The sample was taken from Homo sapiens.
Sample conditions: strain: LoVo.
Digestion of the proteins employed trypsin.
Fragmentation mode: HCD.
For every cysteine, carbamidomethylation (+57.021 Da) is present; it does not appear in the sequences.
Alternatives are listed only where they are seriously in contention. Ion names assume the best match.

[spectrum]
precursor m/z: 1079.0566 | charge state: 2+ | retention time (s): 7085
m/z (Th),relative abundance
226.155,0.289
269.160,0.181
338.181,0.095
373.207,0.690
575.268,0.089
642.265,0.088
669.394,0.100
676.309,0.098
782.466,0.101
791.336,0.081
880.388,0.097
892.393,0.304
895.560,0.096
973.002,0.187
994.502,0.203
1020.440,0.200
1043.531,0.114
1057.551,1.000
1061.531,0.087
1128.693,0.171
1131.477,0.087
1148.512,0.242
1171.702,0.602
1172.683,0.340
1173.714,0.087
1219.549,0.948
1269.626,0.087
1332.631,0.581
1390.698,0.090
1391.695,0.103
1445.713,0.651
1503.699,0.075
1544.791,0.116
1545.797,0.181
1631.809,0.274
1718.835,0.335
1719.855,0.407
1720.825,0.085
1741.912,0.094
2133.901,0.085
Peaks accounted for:
1219.549,y11
373.207,y3
1445.713,y13
1332.631,y12
1718.835,y16
892.393,y8
226.155,PK internal
1631.809,y15
1148.512,y10
1020.440,y9
1545.797,y14 13C
1544.791,y14
676.309,y6
575.268,y5
1131.477,y10-NH3
791.336,y7
Best hit: (carb)-LGPKSSVLIAQQTDTSDPEK (very likely); or LGPK(carb)SSVLIAQQTDTSDPEK (long shot)
Positional isomers that this scan does not fully resolve.
PTMs: carbamylation on the N-terminus
Formula: C91H153N25O35
Monoisotopic mass: 2156.0961 Da
Mass error: +1.2 ppm
Intensity explained: 53%
Backbone bonds with an ion: 13 of 19
Protein: Ran GTPase-activating protein 1 (RANGAP1, P46060)
Location: 449-468
Organism: Homo sapiens
Precursor neutral mass: 2156.099 Da
Stretches of unproven order: L1-K4, S16-D17, P18-K20